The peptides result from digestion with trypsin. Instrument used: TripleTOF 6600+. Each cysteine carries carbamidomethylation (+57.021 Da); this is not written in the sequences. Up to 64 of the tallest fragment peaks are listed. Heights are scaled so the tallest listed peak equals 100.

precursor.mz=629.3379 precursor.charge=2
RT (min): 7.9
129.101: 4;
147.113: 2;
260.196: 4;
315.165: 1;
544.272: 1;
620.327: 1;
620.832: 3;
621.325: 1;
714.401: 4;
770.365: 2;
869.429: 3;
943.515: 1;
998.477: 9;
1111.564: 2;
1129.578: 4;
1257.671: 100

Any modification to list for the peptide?
No reportable modification.

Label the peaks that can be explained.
[(129.101, "y1-H2O+"), (147.113, "y1+"), (260.196, "y2+"), (315.165, "b3+"), (544.272, "b5+"), (620.327, "precursor-H2O++"), (620.832, "precursor-NH3++"), (714.401, "y6+"), (770.365, "b7+"), (869.429, "b8+"), (943.515, "y8+"), (998.477, "b9+"), (1111.564, "b10+"), (1129.578, "y10+"), (1257.671, "precursor+")]

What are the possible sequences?
KGETQPEVEIK
Confidence in the match: 0.99
Other candidates: -